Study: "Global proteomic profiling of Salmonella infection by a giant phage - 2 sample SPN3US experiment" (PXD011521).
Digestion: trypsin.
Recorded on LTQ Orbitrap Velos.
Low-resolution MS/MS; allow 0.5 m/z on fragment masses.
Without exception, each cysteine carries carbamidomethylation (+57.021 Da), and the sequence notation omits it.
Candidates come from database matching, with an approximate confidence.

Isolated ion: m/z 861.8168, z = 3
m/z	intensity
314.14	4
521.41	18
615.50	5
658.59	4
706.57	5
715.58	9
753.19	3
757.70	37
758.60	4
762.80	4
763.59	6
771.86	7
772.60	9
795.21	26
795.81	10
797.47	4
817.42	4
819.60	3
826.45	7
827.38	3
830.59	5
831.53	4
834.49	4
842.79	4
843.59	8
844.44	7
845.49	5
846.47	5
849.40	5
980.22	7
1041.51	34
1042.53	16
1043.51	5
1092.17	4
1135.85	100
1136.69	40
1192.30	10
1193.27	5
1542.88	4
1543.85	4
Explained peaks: 314.14 -> b3, 521.41 -> y9^2, 615.50 -> y17^3, 706.57 -> b14-18^2, 715.58 -> b14^2, 757.70 -> y21^3, 771.86 -> b15^2, 795.21 -> y14^2 or y22^3, 797.47 -> y7-18, 830.59 -> y15^2, 980.22 -> y18^2, 1041.51 -> y9, 1042.53 -> y9 13C, 1135.85 -> y21^2, 1192.30 -> y22^2, 1542.88 -> b15, 1543.85 -> b15 13C
Matches:
1. SLLPTLDAIAALHLLPENDVAQLR | probable, 90%
Modified residues: none | Theoretical neutral mass: 2582.4432 Da | Precursor error: -5.7 ppm | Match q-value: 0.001 | Neutral mass: 2582.429 Da | Order taken from the database: S1-L2, P4-L6, A8-I9, A10-L14, P16-R24